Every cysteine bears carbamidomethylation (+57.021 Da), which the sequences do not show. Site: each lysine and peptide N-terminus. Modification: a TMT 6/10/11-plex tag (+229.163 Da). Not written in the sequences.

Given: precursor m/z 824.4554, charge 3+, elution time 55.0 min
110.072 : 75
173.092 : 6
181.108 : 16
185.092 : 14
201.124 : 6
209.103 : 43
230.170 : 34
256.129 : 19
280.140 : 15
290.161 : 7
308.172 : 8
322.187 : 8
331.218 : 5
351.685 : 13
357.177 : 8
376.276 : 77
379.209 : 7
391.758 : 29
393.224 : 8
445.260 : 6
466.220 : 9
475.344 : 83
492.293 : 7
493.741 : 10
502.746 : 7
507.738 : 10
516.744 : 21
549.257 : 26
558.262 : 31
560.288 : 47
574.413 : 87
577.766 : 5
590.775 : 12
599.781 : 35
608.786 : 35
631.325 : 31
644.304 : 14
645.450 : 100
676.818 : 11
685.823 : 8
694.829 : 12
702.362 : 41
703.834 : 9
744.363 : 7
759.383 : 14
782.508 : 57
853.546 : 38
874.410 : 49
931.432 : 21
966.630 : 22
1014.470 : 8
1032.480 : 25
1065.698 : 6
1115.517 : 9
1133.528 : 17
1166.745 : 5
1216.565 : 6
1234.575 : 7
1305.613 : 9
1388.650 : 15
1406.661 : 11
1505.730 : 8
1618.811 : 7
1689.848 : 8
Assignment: TNDAAGDGTTTATVLAHAVVK
Est. probability: 0.99
Formula: C100[13C]8H181N27[15N]2O36 | Calculated mass: 2470.3433 Da | Matched intensity: 76% | Cleavages seen: 20 of 20 | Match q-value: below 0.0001 | Observed mass: 2470.344 Da
What each peak is:
110.072 : 75 (H immonium)
173.092 : 6 (int TA)
181.108 : 16 (int AH-28)
185.092 : 14 (?)
201.124 : 6 (int TV)
209.103 : 43 (int AH)
230.170 : 34 (whole tag)
256.129 : 19 (?)
280.140 : 15 (int AHA)
290.161 : 7 (?)
308.172 : 8 (int HAV)
322.187 : 8 (int LAH)
331.218 : 5 (b1)
351.685 : 13 (?)
357.177 : 8 (?)
376.276 : 77 (y1)
379.209 : 7 (int AHAV)
391.758 : 29 (y5^2+)
393.224 : 8 (int LAHA)
445.260 : 6 (b2)
466.220 : 9 (?)
475.344 : 83 (y2)
492.293 : 7 (?)
493.741 : 10 (?)
502.746 : 7 (?)
507.738 : 10 (?)
516.744 : 21 (?)
549.257 : 26 (?)
558.262 : 31 (?)
560.288 : 47 (b3)
574.413 : 87 (y3)
577.766 : 5 (?)
590.775 : 12 (?)
599.781 : 35 (?)
608.786 : 35 (?)
631.325 : 31 (b4)
644.304 : 14 (?)
645.450 : 100 (y4)
676.818 : 11 (?)
685.823 : 8 (?)
694.829 : 12 (?)
702.362 : 41 (b5)
703.834 : 9 (?)
744.363 : 7 (?)
759.383 : 14 (b6)
782.508 : 57 (y5)
853.546 : 38 (y6)
874.410 : 49 (b7)
931.432 : 21 (b8)
966.630 : 22 (y7)
1014.470 : 8 (b9-18)
1032.480 : 25 (b9)
1065.698 : 6 (y8)
1115.517 : 9 (b10-18)
1133.528 : 17 (b10)
1166.745 : 5 (y9)
1216.565 : 6 (b11-18)
1234.575 : 7 (b11)
1305.613 : 9 (b12)
1388.650 : 15 (b13-18)
1406.661 : 11 (b13)
1505.730 : 8 (b14)
1618.811 : 7 (b15)
1689.848 : 8 (b16)

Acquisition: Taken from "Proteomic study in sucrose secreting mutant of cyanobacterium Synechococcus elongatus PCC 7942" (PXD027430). In terms of species, the sample is from Synechococcus elongatus PCC 7942 = FACHB-805. Experimental condition: strain: PCC 7942. Peptides were generated by digestion with trypsin. The experiment used Q Exactive HF as its mass spectrometer.